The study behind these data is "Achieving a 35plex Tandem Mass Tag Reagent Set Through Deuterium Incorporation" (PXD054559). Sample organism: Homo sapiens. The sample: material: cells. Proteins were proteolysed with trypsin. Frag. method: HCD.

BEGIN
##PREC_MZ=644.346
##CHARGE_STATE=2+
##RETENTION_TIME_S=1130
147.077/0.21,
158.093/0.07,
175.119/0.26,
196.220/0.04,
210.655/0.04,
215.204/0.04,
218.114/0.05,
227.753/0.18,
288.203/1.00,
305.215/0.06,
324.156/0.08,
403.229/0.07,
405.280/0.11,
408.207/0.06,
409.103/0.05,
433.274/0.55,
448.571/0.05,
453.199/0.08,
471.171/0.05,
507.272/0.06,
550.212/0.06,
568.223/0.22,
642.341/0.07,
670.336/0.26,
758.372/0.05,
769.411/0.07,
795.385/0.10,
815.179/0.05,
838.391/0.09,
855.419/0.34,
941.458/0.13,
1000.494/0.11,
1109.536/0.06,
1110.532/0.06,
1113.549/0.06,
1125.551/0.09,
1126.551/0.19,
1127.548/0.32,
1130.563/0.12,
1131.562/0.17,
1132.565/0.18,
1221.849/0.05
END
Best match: (tmtpro)-QPPEEDLR (98%)
PTMs: a TMTpro tag on the N-terminus; Molecular formula: C49[13C]7H91N13[15N]2O19; Matched intensity: 53%; Cleavages seen: 5 of 7; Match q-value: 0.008; From protein: RNA-binding protein 12B (RBM12B, Q8IXT5); Position in protein: 653-660; Taxon: Homo sapiens; Observed mass: 1286.677 Da; Order not fixed by the main ion series: P3-E5
Peak assignments: y1 +R at 175.119, y2 +L at 288.203, y3 +D at 403.229, y6 +PEE at 758.372, y7 +P at 855.419, b1 +(tmtpro)-Q at 433.274, b6 at 1000.494, y1-17 at 158.093, y7-17 at 838.391, a1 at 405.280, internal PPE at 324.156, internal PPEE at 453.199, internal PEED at 471.171, internal PPEED at 568.223, tag ion at 305.215